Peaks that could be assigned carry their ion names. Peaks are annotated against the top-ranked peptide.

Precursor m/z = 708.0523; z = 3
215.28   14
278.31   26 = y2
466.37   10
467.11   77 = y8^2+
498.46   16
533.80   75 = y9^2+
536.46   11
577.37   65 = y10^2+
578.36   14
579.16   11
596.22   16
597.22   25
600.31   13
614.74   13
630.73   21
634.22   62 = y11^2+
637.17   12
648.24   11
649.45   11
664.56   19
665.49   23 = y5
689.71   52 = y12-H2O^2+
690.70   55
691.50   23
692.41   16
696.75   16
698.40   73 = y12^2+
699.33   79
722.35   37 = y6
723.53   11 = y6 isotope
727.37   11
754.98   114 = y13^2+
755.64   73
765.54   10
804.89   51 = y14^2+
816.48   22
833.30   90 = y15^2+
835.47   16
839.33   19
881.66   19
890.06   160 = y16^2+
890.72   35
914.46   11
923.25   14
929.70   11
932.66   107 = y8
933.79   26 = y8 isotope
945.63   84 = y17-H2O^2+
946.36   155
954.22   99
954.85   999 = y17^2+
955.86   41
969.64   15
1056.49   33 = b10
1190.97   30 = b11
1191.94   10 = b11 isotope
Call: TLENGVLELSK(+6)PLGEEEPR(+6)
ID confidence: 99%
Next best: -
Molecular formula: C79[13C]12H152N24O33
Theoretical neutral mass: 2121.1356 Da
Intensity explained: 70%
Backbone bonds with an ion: 13 of 18
Protein match: Nestin (Nes, Q6P5H2)
Taxon: Mus musculus
Measured neutral mass: 2121.135 Da
Stretches of unproven order: T1-L2, P12-L13, P18-R19

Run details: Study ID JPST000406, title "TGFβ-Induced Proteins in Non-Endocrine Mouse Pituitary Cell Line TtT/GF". Source organism: Mus musculus. enzyme=trypsin. MS instrument: LTQ Orbitrap. Fragments were measured at unit resolution, so match them within 0.5 m/z.